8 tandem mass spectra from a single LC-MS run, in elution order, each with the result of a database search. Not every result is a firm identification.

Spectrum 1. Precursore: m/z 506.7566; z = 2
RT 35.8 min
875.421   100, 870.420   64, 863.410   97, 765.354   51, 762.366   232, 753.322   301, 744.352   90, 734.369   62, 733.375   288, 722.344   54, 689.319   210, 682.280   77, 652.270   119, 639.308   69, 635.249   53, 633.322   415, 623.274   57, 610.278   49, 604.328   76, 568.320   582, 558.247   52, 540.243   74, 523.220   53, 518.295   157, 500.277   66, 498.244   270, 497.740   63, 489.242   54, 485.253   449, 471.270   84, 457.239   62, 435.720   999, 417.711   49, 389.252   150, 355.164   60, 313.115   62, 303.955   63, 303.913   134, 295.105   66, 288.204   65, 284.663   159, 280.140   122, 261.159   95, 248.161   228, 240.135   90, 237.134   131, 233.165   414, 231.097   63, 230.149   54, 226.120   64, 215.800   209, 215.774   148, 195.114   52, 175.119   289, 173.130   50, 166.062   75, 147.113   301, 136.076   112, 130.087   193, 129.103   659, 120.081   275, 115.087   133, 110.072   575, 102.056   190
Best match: (+43.01)-VHENEITK (fairly high)
Source protein: Decorin (Dcn, P28654); Residues: 152-159; Taxon: Mus musculus; Stretches of unproven order: N4-E5
Interpreted peaks:
875.421   100 ?, 870.420   64 ?, 863.410   97 ?, 765.354   51 b6, 762.366   232 ?, 753.322   301 ?, 744.352   90 ?, 734.369   62 ?, 733.375   288 y6, 722.344   54 ?, 689.319   210 ?, 682.280   77 ?, 652.270   119 b5, 639.308   69 ?, 635.249   53 b5-NH3, 633.322   415 ?, 623.274   57 ?, 610.278   49 ?, 604.328   76 y5, 568.320   582 ?, 558.247   52 ?, 540.243   74 ?, 523.220   53 ?, 518.295   157 ?, 500.277   66 ?, 498.244   270 precursor-NH3 2+, 497.740   63 ?, 489.242   54 ?, 485.253   449 ?, 471.270   84 ?, 457.239   62 ?, 435.720   999 y7 2+, 417.711   49 ?, 389.252   150 ?, 355.164   60 ?, 313.115   62 ?, 303.955   63 ?, 303.913   134 ?, 295.105   66 ?, 288.204   65 ?, 284.663   159 ?, 280.140   122 b2, 261.159   95 ?, 248.161   228 y2, 240.135   90 ?, 237.134   131 y4-NH3 2+, 233.165   414 ?, 231.097   63 ?, 230.149   54 y2-H2O, 226.120   64 ?, 215.800   209 ?, 215.774   148 ?, 195.114   52 ?, 175.119   289 ?, 173.130   50 ?, 166.062   75 ?, 147.113   301 y1, 136.076   112 ?, 130.087   193 y1-NH3, 129.103   659 y1-H2O, 120.081   275 ?, 115.087   133 a1, 110.072   575 immonium H, 102.056   190 immonium E

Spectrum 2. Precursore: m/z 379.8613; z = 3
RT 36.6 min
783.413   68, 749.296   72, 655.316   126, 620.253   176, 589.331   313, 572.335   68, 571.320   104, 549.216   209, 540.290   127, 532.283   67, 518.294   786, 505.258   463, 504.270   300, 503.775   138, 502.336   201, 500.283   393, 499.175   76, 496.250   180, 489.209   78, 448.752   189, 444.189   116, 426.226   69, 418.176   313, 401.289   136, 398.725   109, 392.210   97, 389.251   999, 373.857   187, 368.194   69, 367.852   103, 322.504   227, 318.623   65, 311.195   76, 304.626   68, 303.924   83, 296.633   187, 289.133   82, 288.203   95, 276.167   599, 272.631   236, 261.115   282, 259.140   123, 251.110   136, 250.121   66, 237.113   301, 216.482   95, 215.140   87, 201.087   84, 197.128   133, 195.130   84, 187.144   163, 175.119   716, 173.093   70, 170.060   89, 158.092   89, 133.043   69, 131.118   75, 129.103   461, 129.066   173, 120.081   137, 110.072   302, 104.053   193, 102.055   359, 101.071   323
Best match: GAGTD(-18.01)DHTLIR (very low) or GAGTDD(-18.01)HTLIR (very low) or GAGT(-18.01)DDHTLIR (very low)
Interpreted peaks (best match):
783.413   68 ?, 749.296   72 ?, 655.316   126 ?, 620.253   176 ?, 589.331   313 ?, 572.335   68 ?, 571.320   104 ?, 549.216   209 ?, 540.290   127 ?, 532.283   67 ?, 518.294   786 ?, 505.258   463 y9 2+, 504.270   300 ?, 503.775   138 ?, 502.336   201 y4, 500.283   393 ?, 499.175   76 b6, 496.250   180 y9-H2O 2+, 489.209   78 ?, 448.752   189 ?, 444.189   116 ?, 426.226   69 y7 2+, 418.176   313 ?, 401.289   136 y3, 398.725   109 ?, 392.210   97 ?, 389.251   999 ?, 373.857   187 precursor-H2O 3+, 368.194   69 ?, 367.852   103 ?, 322.504   227 ?, 318.623   65 b7 2+, 311.195   76 y5-H2O 2+, 304.626   68 ?, 303.924   83 ?, 296.633   187 ?, 289.133   82 ?, 288.203   95 y2, 276.167   599 ?, 272.631   236 ?, 261.115   282 ?, 259.140   123 ?, 251.110   136 ?, 250.121   66 ?, 237.113   301 ?, 216.482   95 ?, 215.140   87 ?, 201.087   84 ?, 197.128   133 ?, 195.130   84 ?, 187.144   163 ?, 175.119   716 y1, 173.093   70 ?, 170.060   89 ?, 158.092   89 a3, 133.043   69 ?, 131.118   75 ?, 129.103   461 ?, 129.066   173 b2, 120.081   137 ?, 110.072   302 immonium H, 104.053   193 ?, 102.055   359 ?, 101.071   323 a2

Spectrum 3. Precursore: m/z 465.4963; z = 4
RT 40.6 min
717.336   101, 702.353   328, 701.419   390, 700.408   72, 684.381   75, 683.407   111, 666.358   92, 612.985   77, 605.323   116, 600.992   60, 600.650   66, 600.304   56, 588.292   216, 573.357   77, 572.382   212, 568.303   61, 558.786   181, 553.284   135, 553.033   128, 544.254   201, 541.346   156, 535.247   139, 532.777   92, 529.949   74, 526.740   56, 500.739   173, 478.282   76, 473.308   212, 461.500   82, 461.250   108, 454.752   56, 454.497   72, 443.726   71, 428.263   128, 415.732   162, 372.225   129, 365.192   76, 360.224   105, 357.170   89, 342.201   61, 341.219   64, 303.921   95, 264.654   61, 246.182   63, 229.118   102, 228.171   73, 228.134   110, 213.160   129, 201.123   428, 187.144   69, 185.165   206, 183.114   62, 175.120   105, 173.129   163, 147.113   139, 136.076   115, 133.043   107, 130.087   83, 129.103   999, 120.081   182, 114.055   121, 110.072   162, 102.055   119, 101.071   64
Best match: KKSPSEN(+0.98)GGNSAEVLNVK (fairly high) or KKSPSENGGN(+0.98)SAEVLNVK (very low)
Source protein: Myosin light chain kinase, smooth muscle (Mylk, Q6PDN3); Residues: 976-993; Taxon: Mus musculus; Stretches of unproven order: S3-N10
Interpreted peaks (best match):
717.336   101 ?, 702.353   328 ?, 701.419   390 y6, 700.408   72 ?, 684.381   75 ?, 683.407   111 y6-H2O, 666.358   92 ?, 612.985   77 ?, 605.323   116 ?, 600.992   60 ?, 600.650   66 ?, 600.304   56 ?, 588.292   216 ?, 573.357   77 ?, 572.382   212 y5, 568.303   61 ?, 558.786   181 ?, 553.284   135 ?, 553.033   128 ?, 544.254   201 b11 2+, 541.346   156 ?, 535.247   139 b11-H2O 2+, 532.777   92 ?, 529.949   74 ?, 526.740   56 ?, 500.739   173 b10 2+, 478.282   76 ?, 473.308   212 y4, 461.500   82 ?, 461.250   108 ?, 454.752   56 ?, 454.497   72 ?, 443.726   71 ?, 428.263   128 ?, 415.732   162 ?, 372.225   129 ?, 365.192   76 ?, 360.224   105 y3, 357.170   89 ?, 342.201   61 internal EVL, 341.219   64 ?, 303.921   95 ?, 264.654   61 ?, 246.182   63 y2, 229.118   102 ?, 228.171   73 y2-H2O, 228.134   110 ?, 213.160   129 ?, 201.123   428 ?, 187.144   69 ?, 185.165   206 ?, 183.114   62 ?, 175.120   105 ?, 173.129   163 ?, 147.113   139 y1, 136.076   115 ?, 133.043   107 ?, 130.087   83 y1-NH3, 129.103   999 b2 2+, 120.081   182 ?, 114.055   121 ?, 110.072   162 ?, 102.055   119 immonium E, 101.071   64 ?

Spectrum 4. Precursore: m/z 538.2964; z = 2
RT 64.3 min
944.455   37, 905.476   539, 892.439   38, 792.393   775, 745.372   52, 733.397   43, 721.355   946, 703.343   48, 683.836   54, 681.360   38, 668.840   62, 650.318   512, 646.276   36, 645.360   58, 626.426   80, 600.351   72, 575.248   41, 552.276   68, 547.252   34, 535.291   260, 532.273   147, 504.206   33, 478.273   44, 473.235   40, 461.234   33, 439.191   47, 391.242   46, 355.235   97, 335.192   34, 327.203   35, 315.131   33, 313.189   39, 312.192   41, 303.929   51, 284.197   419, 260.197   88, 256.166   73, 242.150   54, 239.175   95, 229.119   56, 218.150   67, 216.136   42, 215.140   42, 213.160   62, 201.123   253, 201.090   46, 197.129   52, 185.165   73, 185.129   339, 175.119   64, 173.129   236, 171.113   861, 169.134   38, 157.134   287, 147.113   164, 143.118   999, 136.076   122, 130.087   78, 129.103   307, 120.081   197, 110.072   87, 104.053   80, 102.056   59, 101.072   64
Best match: AVLAAN(+0.98)GSMLK (high)
Stretches of unproven order: A1-V2
Interpreted peaks:
944.455   37 ?, 905.476   539 y9, 892.439   38 ?, 792.393   775 y8, 745.372   52 ?, 733.397   43 ?, 721.355   946 y7, 703.343   48 y7-H2O, 683.836   54 ?, 681.360   38 ?, 668.840   62 ?, 650.318   512 y6, 646.276   36 ?, 645.360   58 ?, 626.426   80 ?, 600.351   72 ?, 575.248   41 ?, 552.276   68 ?, 547.252   34 ?, 535.291   260 y5, 532.273   147 ?, 504.206   33 ?, 478.273   44 y4, 473.235   40 ?, 461.234   33 ?, 439.191   47 ?, 391.242   46 y3, 355.235   97 b4, 335.192   34 ?, 327.203   35 ?, 315.131   33 internal AAN(+0.98)G, 313.189   39 ?, 312.192   41 ?, 303.929   51 ?, 284.197   419 b3, 260.197   88 y2, 256.166   73 internal LAA, 242.150   54 ?, 239.175   95 ?, 229.119   56 ?, 218.150   67 ?, 216.136   42 ?, 215.140   42 ?, 213.160   62 internal VL, 201.123   253 ?, 201.090   46 ?, 197.129   52 ?, 185.165   73 internal VL-CO, 185.129   339 internal LA, 175.119   64 ?, 173.129   236 ?, 171.113   861 b2, 169.134   38 ?, 157.134   287 internal LA-CO, 147.113   164 y1, 143.118   999 a2, 136.076   122 ?, 130.087   78 y1-NH3, 129.103   307 y1-H2O, 120.081   197 ?, 110.072   87 ?, 104.053   80 immonium M, 102.056   59 ?, 101.072   64 ?

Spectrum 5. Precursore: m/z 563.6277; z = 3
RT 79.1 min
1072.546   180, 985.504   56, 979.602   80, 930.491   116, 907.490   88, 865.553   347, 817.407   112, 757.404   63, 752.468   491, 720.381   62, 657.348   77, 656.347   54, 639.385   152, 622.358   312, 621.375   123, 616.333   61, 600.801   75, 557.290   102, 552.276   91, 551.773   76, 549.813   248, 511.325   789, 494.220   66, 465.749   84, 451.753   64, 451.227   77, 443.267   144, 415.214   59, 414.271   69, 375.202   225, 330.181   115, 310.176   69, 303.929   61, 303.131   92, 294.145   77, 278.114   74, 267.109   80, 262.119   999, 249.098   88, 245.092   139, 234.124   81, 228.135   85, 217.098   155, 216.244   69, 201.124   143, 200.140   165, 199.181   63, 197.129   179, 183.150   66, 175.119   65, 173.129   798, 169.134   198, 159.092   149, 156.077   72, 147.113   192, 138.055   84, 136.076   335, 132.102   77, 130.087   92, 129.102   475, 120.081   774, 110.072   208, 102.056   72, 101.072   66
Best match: SISTNISDLTLQHMK via the M+1 peak (fairly high)
Source protein: Gamma-2-syntrophin (Sntg2, Q925E0); Residues: 271-285; Taxon: Mus musculus; Stretches of unproven order: S1-I2, S3-I6, D8-L9, T10-Q12, H13-M14
Interpreted peaks:
1072.546   180 y9, 985.504   56 y8, 979.602   80 ?, 930.491   116 ?, 907.490   88 ?, 865.553   347 ?, 817.407   112 ?, 757.404   63 y6, 752.468   491 ?, 720.381   62 ?, 657.348   77 ?, 656.347   54 ?, 639.385   152 ?, 622.358   312 ?, 621.375   123 ?, 616.333   61 b6, 600.801   75 ?, 557.290   102 precursor-H2O 3+, 552.276   91 ?, 551.773   76 ?, 549.813   248 ?, 511.325   789 ?, 494.220   66 ?, 465.749   84 ?, 451.753   64 ?, 451.227   77 ?, 443.267   144 ?, 415.214   59 y3, 414.271   69 ?, 375.202   225 ?, 330.181   115 ?, 310.176   69 ?, 303.929   61 ?, 303.131   92 ?, 294.145   77 ?, 278.114   74 ?, 267.109   80 ?, 262.119   999 ?, 249.098   88 ?, 245.092   139 ?, 234.124   81 ?, 228.135   85 ?, 217.098   155 ?, 216.244   69 ?, 201.124   143 b2, 200.140   165 ?, 199.181   63 ?, 197.129   179 ?, 183.150   66 ?, 175.119   65 ?, 173.129   798 a2, 169.134   198 ?, 159.092   149 ?, 156.077   72 ?, 147.113   192 y1, 138.055   84 ?, 136.076   335 ?, 132.102   77 ?, 130.087   92 y1-NH3, 129.102   475 y1-H2O, 120.081   774 ?, 110.072   208 immonium H, 102.056   72 ?, 101.072   66 immonium Q

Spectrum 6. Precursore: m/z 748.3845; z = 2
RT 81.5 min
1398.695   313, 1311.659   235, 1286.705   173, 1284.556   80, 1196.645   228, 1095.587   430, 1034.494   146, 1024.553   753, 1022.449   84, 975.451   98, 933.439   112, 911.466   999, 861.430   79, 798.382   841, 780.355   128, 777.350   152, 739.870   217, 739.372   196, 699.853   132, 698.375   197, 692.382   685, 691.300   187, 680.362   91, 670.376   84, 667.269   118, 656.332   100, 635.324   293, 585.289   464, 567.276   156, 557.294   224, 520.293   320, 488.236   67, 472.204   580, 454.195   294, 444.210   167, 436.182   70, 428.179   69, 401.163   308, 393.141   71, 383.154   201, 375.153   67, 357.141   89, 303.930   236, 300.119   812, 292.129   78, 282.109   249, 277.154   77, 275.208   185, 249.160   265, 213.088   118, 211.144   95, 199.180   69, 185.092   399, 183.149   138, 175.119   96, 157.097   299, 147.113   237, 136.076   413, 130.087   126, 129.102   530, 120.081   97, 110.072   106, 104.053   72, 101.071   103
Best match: PSDTALLYDNMKK (fairly high)
Source protein: Anterior gradient protein 2 homolog (Agr2, O88312); Residues: 154-166; Taxon: Mus musculus; Stretches of unproven order: N10-M11
Interpreted peaks:
1398.695   313 y12, 1311.659   235 y11, 1286.705   173 ?, 1284.556   80 ?, 1196.645   228 y10, 1095.587   430 y9, 1034.494   146 ?, 1024.553   753 y8, 1022.449   84 ?, 975.451   98 ?, 933.439   112 ?, 911.466   999 y7, 861.430   79 b8, 798.382   841 y6, 780.355   128 ?, 777.350   152 ?, 739.870   217 precursor-NH3 2+, 739.372   196 precursor-H2O 2+, 699.853   132 y12 2+, 698.375   197 b7, 692.382   685 ?, 691.300   187 ?, 680.362   91 b7-H2O, 670.376   84 a7, 667.269   118 ?, 656.332   100 y11 2+, 635.324   293 y5, 585.289   464 b6, 567.276   156 b6-H2O, 557.294   224 a6, 520.293   320 y4, 488.236   67 ?, 472.204   580 b5, 454.195   294 b5-H2O, 444.210   167 a5, 436.182   70 ?, 428.179   69 ?, 401.163   308 b4, 393.141   71 internal YDN, 383.154   201 b4-H2O, 375.153   67 internal SDTA, 357.141   89 ?, 303.930   236 ?, 300.119   812 b3, 292.129   78 ?, 282.109   249 b3-H2O, 277.154   77 internal LY, 275.208   185 y2, 249.160   265 internal LY-CO, 213.088   118 ?, 211.144   95 ?, 199.180   69 ?, 185.092   399 b2, 183.149   138 ?, 175.119   96 ?, 157.097   299 a2, 147.113   237 y1, 136.076   413 immonium Y, 130.087   126 y1-NH3, 129.102   530 y1-H2O, 120.081   97 ?, 110.072   106 ?, 104.053   72 immonium M, 101.071   103 ?

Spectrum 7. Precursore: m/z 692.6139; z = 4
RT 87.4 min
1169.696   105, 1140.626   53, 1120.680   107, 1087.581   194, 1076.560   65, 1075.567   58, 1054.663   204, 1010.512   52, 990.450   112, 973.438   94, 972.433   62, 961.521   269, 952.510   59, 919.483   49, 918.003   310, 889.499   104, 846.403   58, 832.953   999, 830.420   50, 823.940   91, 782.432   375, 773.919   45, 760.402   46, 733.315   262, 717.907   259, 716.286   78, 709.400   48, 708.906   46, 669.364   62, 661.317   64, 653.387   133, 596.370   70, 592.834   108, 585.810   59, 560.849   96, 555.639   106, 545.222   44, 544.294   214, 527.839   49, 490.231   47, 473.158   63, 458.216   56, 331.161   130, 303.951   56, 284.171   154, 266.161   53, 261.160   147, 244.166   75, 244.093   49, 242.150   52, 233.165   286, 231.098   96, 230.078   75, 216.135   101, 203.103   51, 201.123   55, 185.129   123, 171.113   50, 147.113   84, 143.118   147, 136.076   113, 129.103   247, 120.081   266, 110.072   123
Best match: IFNN(+0.98)GADLSGITEENAPLKLSQAVHK (fairly high) or IFN(+0.98)NGADLSGITEENAPLKLSQAVHK (very low)
Stretches of unproven order: I1-F2, N3-N4, G5-A6, P17-L20, S21-V24
Interpreted peaks (best match):
1169.696   105 ?, 1140.626   53 ?, 1120.680   107 y10, 1087.581   194 ?, 1076.560   65 ?, 1075.567   58 y20 2+, 1054.663   204 ?, 1010.512   52 ?, 990.450   112 b10, 973.438   94 b10-NH3, 972.433   62 b10-H2O, 961.521   269 y18 2+, 952.510   59 y18-H2O 2+, 919.483   49 ?, 918.003   310 y17 2+, 889.499   104 y16 2+, 846.403   58 b8, 832.953   999 y15 2+, 830.420   50 ?, 823.940   91 y15-H2O 2+, 782.432   375 y14 2+, 773.919   45 y14-NH3 2+, 760.402   46 ?, 733.315   262 b7, 717.907   259 y13 2+, 716.286   78 b7-NH3, 709.400   48 y13-NH3 2+, 708.906   46 y13-H2O 2+, 669.364   62 y6, 661.317   64 ?, 653.387   133 y12 2+, 596.370   70 y11 2+, 592.834   108 ?, 585.810   59 ?, 560.849   96 y10 2+, 555.639   106 y15 3+, 545.222   44 ?, 544.294   214 ?, 527.839   49 ?, 490.231   47 b4, 473.158   63 ?, 458.216   56 ?, 331.161   130 ?, 303.951   56 ?, 284.171   154 y2, 266.161   53 y2-H2O, 261.160   147 b2, 244.166   75 ?, 244.093   49 internal EN, 242.150   52 ?, 233.165   286 a2, 231.098   96 internal TE, 230.078   75 internal NN(+0.98), 216.135   101 ?, 203.103   51 internal TE-CO, 201.123   55 internal LS, 185.129   123 ?, 171.113   50 internal GI, 147.113   84 y1, 143.118   147 internal GI-CO, 136.076   113 ?, 129.103   247 y1-H2O, 120.081   266 immonium F, 110.072   123 immonium H

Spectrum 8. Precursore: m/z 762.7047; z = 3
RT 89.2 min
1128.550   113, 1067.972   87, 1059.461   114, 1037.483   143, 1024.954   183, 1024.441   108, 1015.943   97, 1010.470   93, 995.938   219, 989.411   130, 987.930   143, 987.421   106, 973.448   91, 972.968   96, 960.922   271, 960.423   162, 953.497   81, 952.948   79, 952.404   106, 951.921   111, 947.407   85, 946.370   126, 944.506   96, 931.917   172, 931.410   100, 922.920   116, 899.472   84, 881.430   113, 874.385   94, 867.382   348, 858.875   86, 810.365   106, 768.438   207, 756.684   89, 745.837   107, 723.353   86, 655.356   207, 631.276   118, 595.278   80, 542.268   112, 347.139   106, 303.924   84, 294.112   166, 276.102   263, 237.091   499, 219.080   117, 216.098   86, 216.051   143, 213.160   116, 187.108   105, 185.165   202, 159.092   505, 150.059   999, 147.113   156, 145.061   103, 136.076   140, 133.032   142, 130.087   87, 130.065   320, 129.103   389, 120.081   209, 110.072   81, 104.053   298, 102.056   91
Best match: RGEAQLLMNDFESAKGDFEK via the M+1 peak (high)
Source protein: Peptidyl-prolyl cis-trans isomerase FKBP5 (Fkbp5, Q64378); Residues: 357-376; Taxon: Mus musculus; Stretches of unproven order: R1-Q5, N9-D10, S13-A14, G16-E19
Interpreted peaks:
1128.550   113 b10, 1067.972   87 ?, 1059.461   114 ?, 1037.483   143 ?, 1024.954   183 ?, 1024.441   108 ?, 1015.943   97 ?, 1010.470   93 y9, 995.938   219 ?, 989.411   130 ?, 987.930   143 ?, 987.421   106 ?, 973.448   91 ?, 972.968   96 ?, 960.922   271 ?, 960.423   162 ?, 953.497   81 ?, 952.948   79 ?, 952.404   106 ?, 951.921   111 ?, 947.407   85 ?, 946.370   126 ?, 944.506   96 ?, 931.917   172 ?, 931.410   100 ?, 922.920   116 b17-H2O 2+, 899.472   84 b8, 881.430   113 y8, 874.385   94 ?, 867.382   348 ?, 858.875   86 ?, 810.365   106 ?, 768.438   207 b7, 756.684   89 precursor-NH3 3+, 745.837   107 ?, 723.353   86 y6, 655.356   207 b6, 631.276   118 ?, 595.278   80 y5, 542.268   112 b5, 347.139   106 ?, 303.924   84 ?, 294.112   166 ?, 276.102   263 ?, 237.091   499 ?, 219.080   117 ?, 216.098   86 ?, 216.051   143 ?, 213.160   116 ?, 187.108   105 ?, 185.165   202 ?, 159.092   505 ?, 150.059   999 ?, 147.113   156 y1, 145.061   103 ?, 136.076   140 ?, 133.032   142 ?, 130.087   87 y1-NH3, 130.065   320 y2-NH3 2+, 129.103   389 y1-H2O, 120.081   209 immonium F, 110.072   81 ?, 104.053   298 immonium M, 102.056   91 immonium E

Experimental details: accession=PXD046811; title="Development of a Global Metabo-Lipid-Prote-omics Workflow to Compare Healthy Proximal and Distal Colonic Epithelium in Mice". Origin (species): Mus musculus. Recorded for this sample: genotype: wild type; health: healthy. Enzymatic digestion was performed using trypsin. Instrument: Q Exactive HF-X (fragmentation by HCD).